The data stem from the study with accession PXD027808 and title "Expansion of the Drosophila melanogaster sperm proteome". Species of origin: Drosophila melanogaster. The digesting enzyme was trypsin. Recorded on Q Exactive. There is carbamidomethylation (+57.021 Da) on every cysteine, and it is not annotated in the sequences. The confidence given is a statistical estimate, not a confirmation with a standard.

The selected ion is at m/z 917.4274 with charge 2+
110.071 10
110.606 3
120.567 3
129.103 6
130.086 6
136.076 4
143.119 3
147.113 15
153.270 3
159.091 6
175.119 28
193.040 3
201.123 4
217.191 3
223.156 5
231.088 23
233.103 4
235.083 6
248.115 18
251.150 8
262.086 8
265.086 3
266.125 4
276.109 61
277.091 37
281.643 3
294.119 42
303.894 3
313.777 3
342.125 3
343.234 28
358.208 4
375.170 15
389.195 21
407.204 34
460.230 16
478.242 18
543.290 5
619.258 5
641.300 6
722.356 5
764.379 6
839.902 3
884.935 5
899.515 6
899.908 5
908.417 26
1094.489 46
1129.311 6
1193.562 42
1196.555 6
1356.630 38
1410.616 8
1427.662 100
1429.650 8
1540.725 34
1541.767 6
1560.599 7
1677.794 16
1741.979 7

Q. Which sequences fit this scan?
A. (+42.01)-NHIAYVSNENCFPVK
Estimated confidence: 85%

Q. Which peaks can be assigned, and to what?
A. [(110.071, "imm H"), (129.103, "y1-18"), (130.086, "y1-17"), (136.076, "imm Y"), (147.113, "y1"), (223.156, "internal HI-28"), (251.150, "internal HI"), (266.125, "a2"), (276.109, "b2-18"), (277.091, "b2-17"), (294.119, "b2"), (343.234, "y3"), (389.195, "b3-18"), (407.204, "b3"), (460.230, "b4-18"), (478.242, "b4"), (641.300, "b5"), (722.356, "b6-18"), (764.379, "y6"), (908.417, "precursor-18^2+"), (1094.489, "y9"), (1193.562, "y10"), (1356.630, "y11"), (1410.616, "y12-17"), (1427.662, "y12"), (1540.725, "y13"), (1677.794, "y14")]

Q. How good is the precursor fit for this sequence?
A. Compared with the calculated m/z (917.4331), the error amounts to -6.2 ppm.

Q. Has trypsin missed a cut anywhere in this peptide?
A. There are none.